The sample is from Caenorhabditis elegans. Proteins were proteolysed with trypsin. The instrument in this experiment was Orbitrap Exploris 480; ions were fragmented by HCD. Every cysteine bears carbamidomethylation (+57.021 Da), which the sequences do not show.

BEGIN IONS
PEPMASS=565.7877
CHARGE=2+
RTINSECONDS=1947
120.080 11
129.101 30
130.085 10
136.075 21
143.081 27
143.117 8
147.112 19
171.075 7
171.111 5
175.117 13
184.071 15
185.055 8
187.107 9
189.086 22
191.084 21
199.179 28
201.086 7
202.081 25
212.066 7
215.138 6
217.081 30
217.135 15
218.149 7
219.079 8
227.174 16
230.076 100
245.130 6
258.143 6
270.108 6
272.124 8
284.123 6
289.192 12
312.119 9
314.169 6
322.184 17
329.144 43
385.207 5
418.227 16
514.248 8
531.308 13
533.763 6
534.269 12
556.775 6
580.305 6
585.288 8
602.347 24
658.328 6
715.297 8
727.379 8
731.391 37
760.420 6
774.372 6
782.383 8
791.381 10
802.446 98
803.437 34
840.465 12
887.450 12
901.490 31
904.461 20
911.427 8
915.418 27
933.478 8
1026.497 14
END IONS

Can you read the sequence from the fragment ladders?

Neutral mass 1129.561 Da (precursor m/z 565.7877, 2+).

y ions in order from the C-terminus, measured from water plus a proton (19.018):
y1 147.112: +128.094 = K
y2 218.149: +71.037 = A
y4 418.227: +200.078 = a gap (could be A + E, in either order)
y5 531.308: +113.081 = L/I
y6 602.347: +71.039 = A
y7 731.391: +129.044 = E
y9 901.490: +170.099 = a gap (could be A + V, or G + L/I, in either order)
Difference between MH+ and the last y ion: 229.08 = a gap (could be D + N, in either order)

For the b series, read from the N-terminus and start from a proton (1.007):
b2 230.076: +229.069 = a gap (could be D + N, in either order)
b3 329.144: +99.068 = V

Across the two ladders, b 329.144 to the complement of y 731.391: 71.04 = A

The steps fix [gap 229.069]VAEAL[gap 200.078]AK, where a mass stands for residues that they leave open. Mass does not tell L from I, so L stands for either.

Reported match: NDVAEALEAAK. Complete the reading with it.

ND accounts for the 229.069 gap (calc. 229.070).
EA accounts for the 200.078 gap (calc. 200.080).
Peptide mass: 1129.562 Da (calculated).

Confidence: 99%
Fragment assignments:
y1-H2O: 129.101
y1-NH3: 130.085
AA internal: 143.081
VA-CO internal: 143.117
y1: 147.112
VA internal: 171.111
AE internal: 201.086
a2: 202.081
b2-H2O: 212.066
y2: 218.149
b2: 230.076
AEA internal: 272.124
b3-NH3: 312.119
EAL internal: 314.169
b3: 329.144
AEAL internal: 385.207
y4: 418.227
y5: 531.308
prec-H2O++: 556.775
y6: 602.347
y7: 731.391
y9: 901.490